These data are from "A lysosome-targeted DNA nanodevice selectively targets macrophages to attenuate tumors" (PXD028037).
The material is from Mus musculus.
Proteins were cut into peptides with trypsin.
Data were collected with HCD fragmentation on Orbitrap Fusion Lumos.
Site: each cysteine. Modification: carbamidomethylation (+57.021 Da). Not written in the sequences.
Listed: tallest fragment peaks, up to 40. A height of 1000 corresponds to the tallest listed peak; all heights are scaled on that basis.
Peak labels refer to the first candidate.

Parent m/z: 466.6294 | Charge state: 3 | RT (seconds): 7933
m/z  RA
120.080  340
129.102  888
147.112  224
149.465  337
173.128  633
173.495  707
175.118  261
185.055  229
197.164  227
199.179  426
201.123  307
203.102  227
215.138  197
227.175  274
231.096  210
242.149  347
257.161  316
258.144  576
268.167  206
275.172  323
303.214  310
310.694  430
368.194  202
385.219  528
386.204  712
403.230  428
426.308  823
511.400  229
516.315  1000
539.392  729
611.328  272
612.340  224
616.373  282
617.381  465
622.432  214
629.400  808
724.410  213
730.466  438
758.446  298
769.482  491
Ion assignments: y1 +K = 147.112, y2 +Q = 275.172, y3 +Q = 403.230, y4 +L = 516.315, y5 +L = 629.400, y6 +E = 758.446, b4 = 426.308, b5 +I = 539.392, b7 +TE = 769.482, y1-H2O = 129.102, y2-H2O = 257.161, y2-NH3 = 258.144, y3-H2O = 385.219, y3-NH3 = 386.204, b6-H2O = 622.432, b11-H2O++ = 617.381, a5 = 511.400, internal-LL-CO = 199.179, internal-TE-CO = 203.102, internal-IT = 215.138, internal-LL = 227.175, internal-TE = 231.096, internal-LQ = 242.149
Top hit: KLLAITELLQQK (confidence 0.99)
Modifications: none
Monoisotopic mass: 1396.8654 Da
Intensity explained: 66%
Backbone bonds with an ion: 8 of 11
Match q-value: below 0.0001
Protein's organism: Mus musculus
Order not shown by the fragments: K1-A4